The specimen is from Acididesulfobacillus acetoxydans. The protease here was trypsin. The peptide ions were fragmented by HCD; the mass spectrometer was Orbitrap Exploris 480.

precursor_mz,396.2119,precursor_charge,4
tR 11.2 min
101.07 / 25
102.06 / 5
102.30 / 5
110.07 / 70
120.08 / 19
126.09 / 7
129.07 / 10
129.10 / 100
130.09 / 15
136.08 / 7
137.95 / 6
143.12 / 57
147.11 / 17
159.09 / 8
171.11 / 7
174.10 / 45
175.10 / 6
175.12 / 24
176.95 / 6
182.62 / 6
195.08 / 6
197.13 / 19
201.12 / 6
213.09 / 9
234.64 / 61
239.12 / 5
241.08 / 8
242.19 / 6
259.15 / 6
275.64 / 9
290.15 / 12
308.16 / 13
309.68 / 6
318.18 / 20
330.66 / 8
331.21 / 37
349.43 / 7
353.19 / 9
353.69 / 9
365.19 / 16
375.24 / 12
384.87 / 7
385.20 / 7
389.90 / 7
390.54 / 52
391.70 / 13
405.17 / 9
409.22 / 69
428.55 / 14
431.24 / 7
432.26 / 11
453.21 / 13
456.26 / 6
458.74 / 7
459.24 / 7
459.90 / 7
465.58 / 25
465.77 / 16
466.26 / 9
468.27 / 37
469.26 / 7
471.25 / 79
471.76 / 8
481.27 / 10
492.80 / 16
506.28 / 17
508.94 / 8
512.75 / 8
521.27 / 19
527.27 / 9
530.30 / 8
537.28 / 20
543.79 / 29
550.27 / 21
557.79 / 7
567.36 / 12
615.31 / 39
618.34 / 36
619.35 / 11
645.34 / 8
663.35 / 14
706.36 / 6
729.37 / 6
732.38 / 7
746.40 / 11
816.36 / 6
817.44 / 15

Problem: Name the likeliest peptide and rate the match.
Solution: GLKERYETHHGVR, 95%

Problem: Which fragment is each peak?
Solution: 102.06 is imm(E); 110.07 is imm(H); 136.08 is imm(Y); 143.12 is a2+; 171.11 is b2+; 175.12 is y1+; 234.64 is y4++; 331.21 is y3+; 353.69 is y6++; 428.55 is y10+++; 468.27 is y4+; 471.25 is y11+++; 508.94 is y12+++; 550.27 is internal RYET; 557.79 is b9++; 706.36 is y6+

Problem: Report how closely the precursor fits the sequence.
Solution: The calculated m/z is 396.2116, so the error is +0.8 ppm.

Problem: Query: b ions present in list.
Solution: b2 and b9.

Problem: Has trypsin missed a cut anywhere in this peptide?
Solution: The number of missed sites is 2: after K3 and R5.